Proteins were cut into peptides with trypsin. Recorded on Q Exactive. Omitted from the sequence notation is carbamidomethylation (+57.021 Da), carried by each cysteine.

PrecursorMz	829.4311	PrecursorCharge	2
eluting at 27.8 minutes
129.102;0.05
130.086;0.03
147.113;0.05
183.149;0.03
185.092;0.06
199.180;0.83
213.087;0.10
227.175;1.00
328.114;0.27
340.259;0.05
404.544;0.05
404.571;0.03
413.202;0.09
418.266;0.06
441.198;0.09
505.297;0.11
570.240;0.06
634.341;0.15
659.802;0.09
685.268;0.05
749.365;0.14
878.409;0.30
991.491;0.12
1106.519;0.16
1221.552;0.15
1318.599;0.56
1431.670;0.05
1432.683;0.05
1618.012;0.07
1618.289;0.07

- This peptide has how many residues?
  Its length is 15 residues.

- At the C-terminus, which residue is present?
  Lysine (K)

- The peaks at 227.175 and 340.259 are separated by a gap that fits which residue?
  Peak-to-peak difference 113.084; matches leucine or isoleucine (L/I), residue mass 113.084.

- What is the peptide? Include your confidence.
  ILLPDDIEDESTGLK
Confidence in the match: very high, 99%

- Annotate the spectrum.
  129.102 (y1-18) | 130.086 (y1-17) | 147.113 (y1) | 185.092 (internal PD-28) | 199.180 (a2) | 213.087 (internal PD) | 227.175 (b2) | 328.114 (internal PDD) | 340.259 (b3) | 418.266 (y4) | 441.198 (internal LPDD) | 505.297 (y5) | 570.240 (internal PDDIE) | 634.341 (y6) | 659.802 (y12^2) | 685.268 (internal PDDIED) | 749.365 (y7) | 878.409 (y8) | 991.491 (y9) | 1106.519 (y10) | 1221.552 (y11) | 1318.599 (y12) | 1431.670 (y13) | 1432.683 (y13 iso1)

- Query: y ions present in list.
  y1, y4, y5, y6, y7, y8, y9, y10, y11, y12 and y13.

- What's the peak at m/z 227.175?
  m/z 227.175 represents b2, namely the first 2 residues (IL), charge 1+.

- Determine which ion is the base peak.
  m/z 227.175 is assigned as b2, that is, the first 2 residues (IL), charge 1+.